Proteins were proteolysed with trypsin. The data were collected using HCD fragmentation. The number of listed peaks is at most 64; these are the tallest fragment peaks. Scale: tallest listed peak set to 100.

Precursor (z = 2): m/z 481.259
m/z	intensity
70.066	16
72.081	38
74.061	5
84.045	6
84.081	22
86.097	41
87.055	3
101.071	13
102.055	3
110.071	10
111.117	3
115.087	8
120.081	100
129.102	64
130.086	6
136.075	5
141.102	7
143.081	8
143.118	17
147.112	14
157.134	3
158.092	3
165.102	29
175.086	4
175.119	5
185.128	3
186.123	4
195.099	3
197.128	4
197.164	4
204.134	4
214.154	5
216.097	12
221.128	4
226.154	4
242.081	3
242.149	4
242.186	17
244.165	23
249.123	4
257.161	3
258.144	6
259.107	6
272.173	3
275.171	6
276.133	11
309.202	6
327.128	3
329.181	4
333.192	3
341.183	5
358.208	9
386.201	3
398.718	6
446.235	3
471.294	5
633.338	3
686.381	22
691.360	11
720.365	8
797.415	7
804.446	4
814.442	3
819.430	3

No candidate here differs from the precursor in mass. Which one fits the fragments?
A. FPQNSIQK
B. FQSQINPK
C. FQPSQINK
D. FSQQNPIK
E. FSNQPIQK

B
b and y ions matched to peaks: 3 for A, 7 for B, 4 for C, 3 for D and 3 for E.

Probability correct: 99%
Assignments: 120.08 (imm F), 129.10 (y1-H2O), 86.10 (imm L/I), 244.17 (y2), 686.38 (y6), 84.08 (imm K-NH3), 70.07 (imm P), 147.11 (y1), 101.07 (imm Q), 216.10 (int. QS), 276.13 (b2), 358.21 (y3), 797.42 (y7-NH3), 84.05 (imm Q-NH3), 130.09 (y1-NH3), 259.11 (b2-NH3), 398.72 (y7-H2O++), 341.18 (y3-NH3), 214.15 (int. QI-CO), 471.29 (y4), 226.15 (y2-H2O), 242.15 (int. QI), 329.18 (int. SQI), 87.06 (imm N), 814.44 (y7)